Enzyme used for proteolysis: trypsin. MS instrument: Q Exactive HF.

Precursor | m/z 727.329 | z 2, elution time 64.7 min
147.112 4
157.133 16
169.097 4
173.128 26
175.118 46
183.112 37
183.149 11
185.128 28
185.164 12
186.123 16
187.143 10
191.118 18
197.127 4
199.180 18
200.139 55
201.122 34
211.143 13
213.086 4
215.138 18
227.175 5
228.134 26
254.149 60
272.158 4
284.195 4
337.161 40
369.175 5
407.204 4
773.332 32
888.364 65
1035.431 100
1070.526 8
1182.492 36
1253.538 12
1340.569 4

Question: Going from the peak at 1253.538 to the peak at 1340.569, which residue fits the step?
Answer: The residue mass of serine (S) is 87.032, which matches the gap of 87.031.

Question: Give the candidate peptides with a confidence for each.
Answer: LSAFFDC[Carbamidomethyl]YFQR
Assignment confidence: fairly confident
Could also be: none in contention

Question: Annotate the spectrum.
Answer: y7 at 1035.431 | y6 at 888.364 | b3-H2O at 254.149 | y1 at 175.118 | b2-H2O at 183.112 | y8 at 1182.492 | b2 at 201.122 | y5 at 773.332 | a2 at 173.128 | y9 at 1253.538 | b3 at 272.158 | y10 at 1340.569